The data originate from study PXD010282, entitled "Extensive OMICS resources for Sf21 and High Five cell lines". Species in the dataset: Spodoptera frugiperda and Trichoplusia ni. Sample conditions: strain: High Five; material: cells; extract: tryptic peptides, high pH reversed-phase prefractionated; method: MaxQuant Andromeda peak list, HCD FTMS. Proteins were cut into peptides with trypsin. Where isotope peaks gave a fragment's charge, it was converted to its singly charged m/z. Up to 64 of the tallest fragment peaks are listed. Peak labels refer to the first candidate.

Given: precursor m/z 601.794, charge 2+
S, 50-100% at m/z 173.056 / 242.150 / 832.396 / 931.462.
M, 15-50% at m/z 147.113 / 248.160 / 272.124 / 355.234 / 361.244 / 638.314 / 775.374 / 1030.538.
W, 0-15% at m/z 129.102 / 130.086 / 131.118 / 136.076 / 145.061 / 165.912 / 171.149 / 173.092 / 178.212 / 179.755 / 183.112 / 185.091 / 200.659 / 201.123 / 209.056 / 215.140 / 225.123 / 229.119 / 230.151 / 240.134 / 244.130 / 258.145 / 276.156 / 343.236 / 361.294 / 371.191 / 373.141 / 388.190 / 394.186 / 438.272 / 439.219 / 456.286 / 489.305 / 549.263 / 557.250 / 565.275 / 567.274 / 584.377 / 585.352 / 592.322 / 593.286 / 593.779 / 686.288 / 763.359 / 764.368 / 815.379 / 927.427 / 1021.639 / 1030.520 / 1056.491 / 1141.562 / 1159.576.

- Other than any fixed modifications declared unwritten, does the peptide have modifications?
  Yes. Modification list: carbamylation on the N-terminus.

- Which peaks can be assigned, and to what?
  147.113  y1
276.156  y2
439.219  y3
567.274  y4
638.314  y5
775.374  y6
388.190  y6++
832.396  y7
931.462  y8
1030.538  y9
173.056  b1
272.124  b2
371.191  b3
565.275  b5
764.368  b7
927.427  b8
129.102  y1-H2O
130.086  y1-NH3
258.145  y2-H2O
549.263  y4-H2O
815.379  y7-NH3
145.061  a1
244.130  a2
593.286  precursor-NH3++
394.186  GHAQ internal
136.076  imm Y

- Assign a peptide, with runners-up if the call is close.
  #1 (carb)-EVVGHAQYEK, fairly high, 90%

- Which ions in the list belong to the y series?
  y1, y2, y3, y4, y5, y6, y7, y8 and y9.

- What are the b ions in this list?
  b1, b2, b3, b5, b7 and b8.